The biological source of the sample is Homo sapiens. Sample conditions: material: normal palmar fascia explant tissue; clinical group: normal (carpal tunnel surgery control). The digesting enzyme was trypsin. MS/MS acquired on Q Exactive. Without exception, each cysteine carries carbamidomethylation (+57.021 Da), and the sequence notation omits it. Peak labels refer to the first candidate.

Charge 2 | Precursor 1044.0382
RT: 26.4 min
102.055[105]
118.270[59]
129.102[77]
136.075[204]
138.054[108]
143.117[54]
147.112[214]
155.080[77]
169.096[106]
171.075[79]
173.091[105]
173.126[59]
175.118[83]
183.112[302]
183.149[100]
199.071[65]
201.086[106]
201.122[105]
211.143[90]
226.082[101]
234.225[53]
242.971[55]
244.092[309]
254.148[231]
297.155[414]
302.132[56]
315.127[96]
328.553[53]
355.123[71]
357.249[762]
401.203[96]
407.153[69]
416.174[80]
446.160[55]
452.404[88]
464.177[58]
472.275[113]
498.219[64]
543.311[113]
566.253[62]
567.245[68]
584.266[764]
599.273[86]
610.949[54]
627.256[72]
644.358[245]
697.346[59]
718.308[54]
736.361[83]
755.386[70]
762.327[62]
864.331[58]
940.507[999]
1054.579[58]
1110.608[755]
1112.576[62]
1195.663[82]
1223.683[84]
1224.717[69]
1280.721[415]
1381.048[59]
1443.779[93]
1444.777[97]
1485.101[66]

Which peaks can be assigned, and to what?
y1 +K (147.112); y3 +PI (357.249); y4 +D (472.275); y5 +A (543.311); y6 +T (644.358); y9 +PAQ (940.507); y11 +GL (1110.608); y12 +I (1223.683); y13 +G (1280.721); y14 +Y (1443.779); b2 +VT (201.122); b4 +AE (401.203); y1-H2O (129.102); y7-NH3 (755.386); b2-H2O (183.112); b3-H2O (254.148); b5-NH3 (498.219); b6-NH3 (627.256); a2 (173.126); internal TA-H2O (155.080); internal PA (169.096); internal TA (173.091); internal LP-CO (183.149); internal AE (201.086); internal LP (211.143); internal EN-H2O (226.082); internal EN (244.092); internal PAQ (297.155); internal TAE (302.132); internal AEN (315.127); internal NEY (407.153); internal TAEN (416.174); internal NEYG (464.177); internal PAQTAD (584.266); imm(E) (102.055); imm(Y) (136.075); y14 iso1 (1444.777)

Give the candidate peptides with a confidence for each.
VTAENEYGIGLPAQTADPIK
Probability: 0.99

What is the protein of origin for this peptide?
Titin (TTN, Q8WZ42), residues 24034 to 24053.

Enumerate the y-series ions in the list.
y1, y3, y4, y5, y6, y9, y11, y12, y13 and y14.

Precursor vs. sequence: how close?
We calculate m/z 1044.0364, so the error is +1.7 ppm.